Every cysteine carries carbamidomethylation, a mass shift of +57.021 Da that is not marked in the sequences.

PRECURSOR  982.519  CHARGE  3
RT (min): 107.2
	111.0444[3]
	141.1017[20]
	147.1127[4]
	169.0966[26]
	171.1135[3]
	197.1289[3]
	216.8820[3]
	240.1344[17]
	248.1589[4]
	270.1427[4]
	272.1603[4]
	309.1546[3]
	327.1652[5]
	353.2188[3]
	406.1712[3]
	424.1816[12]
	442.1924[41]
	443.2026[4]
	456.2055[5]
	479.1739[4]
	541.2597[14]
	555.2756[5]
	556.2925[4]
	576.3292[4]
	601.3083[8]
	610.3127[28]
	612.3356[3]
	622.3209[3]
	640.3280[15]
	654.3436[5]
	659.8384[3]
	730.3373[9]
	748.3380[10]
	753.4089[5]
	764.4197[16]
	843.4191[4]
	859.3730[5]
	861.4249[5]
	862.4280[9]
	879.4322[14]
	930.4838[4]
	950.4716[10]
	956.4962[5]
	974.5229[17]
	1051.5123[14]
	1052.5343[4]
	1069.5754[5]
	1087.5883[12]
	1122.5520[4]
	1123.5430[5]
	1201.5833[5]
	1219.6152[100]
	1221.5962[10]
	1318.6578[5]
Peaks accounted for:
y1 +K 147.1127
y2 +T 248.1589
y5 +SQL 576.3292
y7 +TS 764.4197
y8 +D 879.4322
y9 +A 950.4716
y10 +T 1051.5123
y11 +A 1122.5520
y12 +P 1219.6152
y12++ 610.3127
y13 +V 1318.6578
y13++ 659.8384
b2 +GL 171.1135
b3 +T 272.1603
b7 748.3380
b8 +L 861.4249
b9 +L 974.5229
b10 +L 1087.5883
y8-NH3 862.4280
y12-H2O 1201.5833
y12-H2O++ 601.3083
b7-H2O 730.3373
b8-H2O 843.4191
b9-H2O 956.4962
b10-H2O 1069.5754
internal PA-CO 141.1017
internal PA 169.0966
internal VP 197.1289
internal PAA 240.1344
internal PAT 270.1427
internal PAAS 327.1652
internal PAASD 442.1924
internal PATAD 456.2055
internal TFDD 479.1739
internal PAASDV 541.2597
Candidate: GLTFDDVLLLPAASDVVPATADTSSQLTK
Est. probability: 99%
PTMs: none; Chemical formula: C130H213N31O46; Monoisotopic mass: 2944.5281 Da; Cleavages seen: 16 of 28

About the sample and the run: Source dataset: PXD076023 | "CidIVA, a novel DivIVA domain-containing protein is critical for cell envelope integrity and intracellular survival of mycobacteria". Sample details: organism: Mycobacterium smegmatis; material: cell lysate immunoprecipitate; treatment: anti-FLAG pull-down; time: 12 h growth. The peptides come from proteins digested with trypsin. Mass spectrometer orbitrap, fragmentation HCD.